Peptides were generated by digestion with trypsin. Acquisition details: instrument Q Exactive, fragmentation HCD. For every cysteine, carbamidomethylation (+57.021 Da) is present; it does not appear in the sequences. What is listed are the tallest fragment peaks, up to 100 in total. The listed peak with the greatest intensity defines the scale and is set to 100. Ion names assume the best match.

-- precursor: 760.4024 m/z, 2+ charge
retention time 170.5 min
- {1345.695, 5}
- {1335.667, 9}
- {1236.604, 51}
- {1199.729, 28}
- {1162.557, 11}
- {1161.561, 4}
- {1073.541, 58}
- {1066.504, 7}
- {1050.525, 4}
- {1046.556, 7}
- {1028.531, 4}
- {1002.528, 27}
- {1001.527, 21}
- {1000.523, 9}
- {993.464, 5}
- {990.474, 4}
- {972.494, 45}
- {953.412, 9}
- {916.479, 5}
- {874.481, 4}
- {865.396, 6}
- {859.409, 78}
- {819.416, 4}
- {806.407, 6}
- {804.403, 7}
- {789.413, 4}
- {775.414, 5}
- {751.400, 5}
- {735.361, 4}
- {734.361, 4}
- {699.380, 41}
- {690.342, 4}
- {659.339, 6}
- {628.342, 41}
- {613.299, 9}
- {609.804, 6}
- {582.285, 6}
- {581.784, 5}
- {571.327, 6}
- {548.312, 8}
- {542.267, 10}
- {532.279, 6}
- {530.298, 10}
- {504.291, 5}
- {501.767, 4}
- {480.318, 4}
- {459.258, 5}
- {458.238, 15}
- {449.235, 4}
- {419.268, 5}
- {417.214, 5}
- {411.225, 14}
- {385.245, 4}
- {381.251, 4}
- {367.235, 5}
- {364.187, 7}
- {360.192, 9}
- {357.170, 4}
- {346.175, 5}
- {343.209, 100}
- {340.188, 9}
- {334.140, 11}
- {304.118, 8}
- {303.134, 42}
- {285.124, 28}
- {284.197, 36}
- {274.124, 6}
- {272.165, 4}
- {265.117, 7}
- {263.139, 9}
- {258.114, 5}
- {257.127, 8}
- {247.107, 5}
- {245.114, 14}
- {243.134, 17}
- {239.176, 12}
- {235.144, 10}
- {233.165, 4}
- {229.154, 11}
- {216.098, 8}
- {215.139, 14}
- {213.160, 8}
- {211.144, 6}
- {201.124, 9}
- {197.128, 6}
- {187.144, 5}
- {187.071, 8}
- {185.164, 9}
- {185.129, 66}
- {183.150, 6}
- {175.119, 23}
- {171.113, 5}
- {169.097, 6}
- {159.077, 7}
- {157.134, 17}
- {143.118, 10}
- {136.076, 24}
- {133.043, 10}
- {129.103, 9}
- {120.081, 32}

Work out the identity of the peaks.
175.119 y1; 343.209 y3; 458.238 y4; 628.342 y6; 699.380 y7; 859.409 y8; 972.494 y9; 1073.541 y10; 1236.604 y11; 1335.667 y12; 185.129 b2; 284.197 b3; 548.312 b5; 609.804 y11-18^2+; 659.339 y12-18^2+; 530.298 b5-18; 157.134 a2; 751.400 parent-18^2+; 143.118 internal AV-28; 169.097 internal PA; 171.113 internal AV; 187.144 internal TL-28; 197.128 internal TL-18; 215.139 internal TL; 235.144 internal VY-28; 247.107 internal YT-18; 263.139 internal VY; 265.117 internal YT; 274.124 internal LC; 346.175 internal VYT-18; 364.187 internal VYT; 133.043 C(cam) immonium; 136.076 Y immonium

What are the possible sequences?
LAVYTLCAGLDPAR 0.99

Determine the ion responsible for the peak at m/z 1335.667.
That's y12 at m/z 1335.667, in other words the last 12 residues (VYTLCAGLDPAR), charge 1+.

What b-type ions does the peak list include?
b2, b3 and b5.

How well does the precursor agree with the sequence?
Theory gives m/z 760.4005; the error is then +2.5 ppm.

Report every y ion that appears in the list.
y1, y3, y4, y6, y7, y8, y9, y10, y11 and y12.